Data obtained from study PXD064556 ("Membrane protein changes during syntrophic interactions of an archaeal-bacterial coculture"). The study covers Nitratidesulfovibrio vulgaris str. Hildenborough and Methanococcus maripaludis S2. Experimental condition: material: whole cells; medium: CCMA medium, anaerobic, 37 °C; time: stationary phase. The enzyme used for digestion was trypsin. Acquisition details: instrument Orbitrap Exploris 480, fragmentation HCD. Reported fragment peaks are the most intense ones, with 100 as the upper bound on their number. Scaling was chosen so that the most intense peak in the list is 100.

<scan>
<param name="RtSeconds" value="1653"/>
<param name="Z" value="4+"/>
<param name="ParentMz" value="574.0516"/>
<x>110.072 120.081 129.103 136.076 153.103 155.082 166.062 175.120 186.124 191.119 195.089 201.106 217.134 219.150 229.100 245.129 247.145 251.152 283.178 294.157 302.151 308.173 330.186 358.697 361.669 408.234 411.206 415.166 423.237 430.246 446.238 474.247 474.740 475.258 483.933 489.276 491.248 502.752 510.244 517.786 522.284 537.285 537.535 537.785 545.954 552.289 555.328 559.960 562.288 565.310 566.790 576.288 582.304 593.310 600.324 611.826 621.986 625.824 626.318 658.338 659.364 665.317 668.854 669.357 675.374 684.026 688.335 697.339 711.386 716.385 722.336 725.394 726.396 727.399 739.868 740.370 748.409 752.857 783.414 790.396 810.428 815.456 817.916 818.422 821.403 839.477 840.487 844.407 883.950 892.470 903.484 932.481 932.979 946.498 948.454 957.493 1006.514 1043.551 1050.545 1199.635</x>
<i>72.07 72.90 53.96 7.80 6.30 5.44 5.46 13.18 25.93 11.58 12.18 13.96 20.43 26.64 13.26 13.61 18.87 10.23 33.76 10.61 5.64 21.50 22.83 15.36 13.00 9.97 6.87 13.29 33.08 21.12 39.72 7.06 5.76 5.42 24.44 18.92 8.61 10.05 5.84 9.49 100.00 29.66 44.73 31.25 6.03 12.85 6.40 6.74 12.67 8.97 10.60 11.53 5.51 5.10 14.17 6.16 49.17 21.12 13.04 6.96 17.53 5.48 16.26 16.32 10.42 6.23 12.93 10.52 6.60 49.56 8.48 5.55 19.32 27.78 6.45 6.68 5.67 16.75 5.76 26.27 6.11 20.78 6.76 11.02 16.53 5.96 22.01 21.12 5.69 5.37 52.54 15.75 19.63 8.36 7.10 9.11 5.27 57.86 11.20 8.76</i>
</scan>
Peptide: FPGKPMADIHGVPMVGHVTFR
Conf.: 0.99
Elemental formula: C105H161N29O25S2
Theoretical neutral mass: 2292.1660 Da
Precursor error: +4.9 ppm
Bonds covered: 17 of 20
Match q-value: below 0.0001
Peaks accounted for:
y1 175.120
y3 423.237
y5 659.364
y5 2+ 330.186
y6 716.385
y6 2+ 358.697
y7 815.456
y7 2+ 408.234
y8 946.498
y9 1043.551
y9 2+ 522.284
y11 1199.635
y11 2+ 600.324
y12 2+ 668.854
y12 3+ 446.238
y13 2+ 725.394
y13 3+ 483.933
y15 2+ 818.422
y15 3+ 545.954
y16 2+ 883.950
y17 2+ 932.481
y17 3+ 621.986
y20 4+ 537.285
b2 245.129
b3 302.151
b4 430.246
b6 658.338
b8 844.407
b9 957.493
b11 2+ 576.288
b12 2+ 625.824
b14 2+ 739.868
b16 2+ 817.916
a2 217.134
PG internal 155.082
GK internal 186.124
HG internal 195.089
PM-CO internal 201.106
PM internal 229.100
IH internal 251.152
PGK internal 283.178
HGV internal 294.157
IHG internal 308.173
PMAD internal 415.166
immonium H 110.072
immonium F 120.081
y20 4+ M+1 537.535
y20 4+ M+2 537.785
y12 2+ M+1 669.357
b14 2+ M+1 740.370
y17 2+ M+1 932.979